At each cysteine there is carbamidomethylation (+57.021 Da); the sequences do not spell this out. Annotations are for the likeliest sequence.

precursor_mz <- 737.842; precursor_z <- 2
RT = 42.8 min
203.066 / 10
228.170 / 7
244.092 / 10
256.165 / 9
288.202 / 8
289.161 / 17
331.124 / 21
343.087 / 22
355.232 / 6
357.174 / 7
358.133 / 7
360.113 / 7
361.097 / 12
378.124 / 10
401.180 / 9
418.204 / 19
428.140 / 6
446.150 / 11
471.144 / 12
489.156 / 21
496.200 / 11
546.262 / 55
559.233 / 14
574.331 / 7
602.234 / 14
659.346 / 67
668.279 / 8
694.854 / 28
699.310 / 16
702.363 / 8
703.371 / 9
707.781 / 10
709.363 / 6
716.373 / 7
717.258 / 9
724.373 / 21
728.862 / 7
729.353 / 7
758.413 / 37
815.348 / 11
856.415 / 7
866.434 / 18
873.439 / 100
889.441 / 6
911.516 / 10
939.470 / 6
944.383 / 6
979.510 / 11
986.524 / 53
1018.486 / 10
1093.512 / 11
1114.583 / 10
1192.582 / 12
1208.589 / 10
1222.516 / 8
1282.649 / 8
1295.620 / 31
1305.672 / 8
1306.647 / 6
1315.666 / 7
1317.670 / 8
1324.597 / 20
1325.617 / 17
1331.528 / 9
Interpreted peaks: [(289.161, "y2"), (418.204, "y3"), (546.262, "y4"), (659.346, "y5"), (758.413, "y6"), (873.439, "y7"), (986.524, "y8"), (1114.583, "y9"), (361.097, "b3"), (489.156, "b4"), (602.234, "b5"), (401.180, "y3-NH3"), (856.415, "y7-NH3"), (343.087, "b3-H2O"), (471.144, "b4-H2O"), (203.066, "internal SD"), (244.092, "internal DQ"), (331.124, "internal SDQ"), (357.174, "internal DQL")]
Interpretation: (+43.01)-DSDQLDVIQENR 99%
PTMs: carbamylation on the N-terminus
Monoisotopic mass: 1473.6696 Da
Matched intensity: 52%
Measured neutral mass: 1473.669 Da

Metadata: The sample analysed here came from Homo sapiens. Sample details: strain: BT-474; material: cultured breast cancer cells; extract: full proteome, hydrophilic strong anion exchange fractionation; fraction: 16. Proteins were subjected to digestion with trypsin. Fragmented using HCD.